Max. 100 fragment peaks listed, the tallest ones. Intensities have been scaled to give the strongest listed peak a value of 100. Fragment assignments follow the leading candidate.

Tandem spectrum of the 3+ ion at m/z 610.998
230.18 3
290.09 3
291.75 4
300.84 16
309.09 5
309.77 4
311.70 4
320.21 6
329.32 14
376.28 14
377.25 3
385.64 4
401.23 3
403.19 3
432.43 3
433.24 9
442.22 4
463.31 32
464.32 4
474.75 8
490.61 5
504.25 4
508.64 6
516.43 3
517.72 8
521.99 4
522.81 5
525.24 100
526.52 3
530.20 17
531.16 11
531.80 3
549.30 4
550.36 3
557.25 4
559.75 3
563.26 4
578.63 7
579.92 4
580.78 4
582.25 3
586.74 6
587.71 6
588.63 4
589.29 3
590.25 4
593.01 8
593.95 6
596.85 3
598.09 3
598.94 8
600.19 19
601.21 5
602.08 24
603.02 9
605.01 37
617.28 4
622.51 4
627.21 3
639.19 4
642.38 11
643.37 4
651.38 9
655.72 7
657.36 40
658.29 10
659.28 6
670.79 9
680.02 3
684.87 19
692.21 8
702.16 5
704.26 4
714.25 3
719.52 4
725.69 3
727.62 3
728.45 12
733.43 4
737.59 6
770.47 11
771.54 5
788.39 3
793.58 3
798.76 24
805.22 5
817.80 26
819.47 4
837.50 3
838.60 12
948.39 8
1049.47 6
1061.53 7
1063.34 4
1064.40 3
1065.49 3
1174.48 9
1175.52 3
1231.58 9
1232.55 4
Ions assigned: y1 = 376.28; y2 = 463.31; y3++ = 300.84; y4 = 657.36; y4++ = 329.32; y5 = 770.47; y6++ = 442.22; y9++ = 651.38; b3 = 530.20; b5 = 819.47; b6 = 948.39; b6++ = 474.75; b7 = 1061.53; b8 = 1174.48; b9 = 1231.58; b10++ = 684.87; y6-H2O++ = 433.24; y9-H2O++ or b4-NH3 = 642.38; b11++ or y11-H2O++ = 728.45; precursor-H2O+++ = 605.01; y1 isotope = 377.25; y2 isotope = 464.32; y4 isotope = 658.29; y5 isotope = 771.54; b8 isotope = 1175.52; b9 isotope = 1232.55
Likeliest peptide: K(tmt)GDEC(cam)ELLGHSK(tmt) [0.70] or (tmt)-KGDEC(cam)ELLGHSK(tmt) [0.30]
Taxon: Homo sapiens

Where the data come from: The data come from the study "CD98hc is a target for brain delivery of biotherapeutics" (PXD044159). Source organism: Homo sapiens. Protease for the digest: trypsin. Tandem mass spectra were obtained on Orbitrap Fusion by means of CID fragmentation. Expect fragment mass errors of up to 0.5 m/z.